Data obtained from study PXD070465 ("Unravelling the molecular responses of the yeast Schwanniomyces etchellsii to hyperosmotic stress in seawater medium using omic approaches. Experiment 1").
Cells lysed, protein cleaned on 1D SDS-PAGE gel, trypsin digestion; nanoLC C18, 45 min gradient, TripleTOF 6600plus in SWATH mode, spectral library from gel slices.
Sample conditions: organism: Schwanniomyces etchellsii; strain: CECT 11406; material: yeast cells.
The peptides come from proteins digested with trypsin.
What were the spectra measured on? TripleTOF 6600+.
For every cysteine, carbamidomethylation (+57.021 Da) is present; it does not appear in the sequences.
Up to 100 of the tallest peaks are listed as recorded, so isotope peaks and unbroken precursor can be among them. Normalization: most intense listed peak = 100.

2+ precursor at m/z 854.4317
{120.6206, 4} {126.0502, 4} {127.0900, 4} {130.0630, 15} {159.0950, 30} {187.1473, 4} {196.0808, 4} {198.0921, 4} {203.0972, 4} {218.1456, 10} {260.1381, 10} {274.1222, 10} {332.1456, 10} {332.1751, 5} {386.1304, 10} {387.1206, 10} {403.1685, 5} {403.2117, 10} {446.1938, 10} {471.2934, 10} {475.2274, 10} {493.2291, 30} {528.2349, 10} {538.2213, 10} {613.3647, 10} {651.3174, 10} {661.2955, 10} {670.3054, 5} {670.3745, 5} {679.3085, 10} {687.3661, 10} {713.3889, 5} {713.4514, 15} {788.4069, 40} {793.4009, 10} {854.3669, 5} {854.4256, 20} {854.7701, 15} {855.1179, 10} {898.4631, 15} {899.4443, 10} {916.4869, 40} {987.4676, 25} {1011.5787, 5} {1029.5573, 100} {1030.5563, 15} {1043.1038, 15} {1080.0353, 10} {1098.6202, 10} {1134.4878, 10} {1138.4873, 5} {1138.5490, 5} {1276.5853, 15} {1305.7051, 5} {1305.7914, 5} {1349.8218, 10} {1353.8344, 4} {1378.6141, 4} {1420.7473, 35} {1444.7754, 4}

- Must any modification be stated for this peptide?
  No, nothing to report.

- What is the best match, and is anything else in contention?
  WTDYLLQTESGPVAK
Assignment confidence: firm, 99%
Alternatives: none

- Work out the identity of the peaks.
  y2 at 218.15; a2 at 260.14; b3 at 403.17; y5 at 471.29; internal-TDYL at 493.23; a5 at 651.32; b5-18 at 661.30; b5 at 679.31; y7 at 687.37; y8 at 788.41; y9-18 at 898.46; y9-17 at 899.44; y9 at 916.49; y10 at 1029.56; y10 13C at 1030.56; b11-18 at 1276.59; y12 at 1305.71; y13 at 1420.75

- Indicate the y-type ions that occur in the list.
  y2, y5, y7, y8, y9, y10, y12 and y13.

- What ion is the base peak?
  Assignment for m/z 1029.5573: y10, i.e. the last 10 residues (LQTESGPVAK), charge 1+.